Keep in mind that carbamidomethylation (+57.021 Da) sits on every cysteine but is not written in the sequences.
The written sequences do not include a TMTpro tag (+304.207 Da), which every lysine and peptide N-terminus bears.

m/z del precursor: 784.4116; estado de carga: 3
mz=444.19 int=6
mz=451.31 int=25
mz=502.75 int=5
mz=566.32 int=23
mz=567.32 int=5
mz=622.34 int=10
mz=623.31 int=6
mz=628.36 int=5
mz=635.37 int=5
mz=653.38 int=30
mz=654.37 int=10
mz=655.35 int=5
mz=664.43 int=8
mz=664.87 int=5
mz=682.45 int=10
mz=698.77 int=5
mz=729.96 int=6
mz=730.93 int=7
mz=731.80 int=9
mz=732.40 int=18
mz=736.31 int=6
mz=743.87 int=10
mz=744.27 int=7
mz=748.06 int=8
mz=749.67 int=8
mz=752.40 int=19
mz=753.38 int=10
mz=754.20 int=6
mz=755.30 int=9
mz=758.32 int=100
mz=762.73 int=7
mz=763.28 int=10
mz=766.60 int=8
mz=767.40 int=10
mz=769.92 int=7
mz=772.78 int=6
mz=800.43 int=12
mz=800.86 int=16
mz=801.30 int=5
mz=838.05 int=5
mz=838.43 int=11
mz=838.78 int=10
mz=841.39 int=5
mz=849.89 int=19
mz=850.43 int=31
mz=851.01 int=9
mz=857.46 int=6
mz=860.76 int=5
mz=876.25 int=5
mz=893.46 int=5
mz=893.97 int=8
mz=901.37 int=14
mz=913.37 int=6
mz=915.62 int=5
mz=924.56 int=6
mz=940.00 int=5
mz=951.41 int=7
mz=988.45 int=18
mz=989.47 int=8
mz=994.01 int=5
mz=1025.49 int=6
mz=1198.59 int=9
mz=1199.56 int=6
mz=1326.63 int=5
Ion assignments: 451.31 (y(1)+); 566.32 (y(2)+); 567.32 (y(2)+ M+1); 628.36 (b(10)++); 635.37 (y(3)-H2O+); 653.38 (y(3)+); 654.37 (y(3)+ M+1); 682.45 (y(10)++); 743.87 (b(12)++); 752.40 (y(4)+); 753.38 (y(4)+ M+1); 800.86 (b(13)++); 849.89 (b(14)++); 893.46 (b(15)++); 901.37 (b(6)+); 988.45 (b(7)+); 989.47 (b(7)+ M+1); 1025.49 (y(6)+); 1198.59 (b(9)+); 1199.56 (b(9)+ M+1); 1326.63 (b(11)+)
Peptide call: GMTSGYSPIGACIVSDK - high, 99%
Elemental formula: C89[13C]14H169N21[15N]4O32S2
Calculated monoisotopic mass: 2350.2158 Da
Mass error: -1.2 ppm
Share of listed intensity explained: 38%
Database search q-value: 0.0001
Source protein: Omega-amino acid--pyruvate aminotransferase (KY5_5809c, A0A291QH32)
Protein positions: 290-306
Species: Streptomyces formicae
Observed mass: 2350.213 Da

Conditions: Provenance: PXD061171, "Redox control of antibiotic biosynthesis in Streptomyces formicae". The sample comes from Streptomyces formicae. Sample details: material: whole-cell biomass; medium: SFM agar; time: 5 days growth. Cleaved with trypsin. Instrument: Orbitrap Eclipse; fragmentation: CID. Fragment m/z values are accurate only to about 0.5.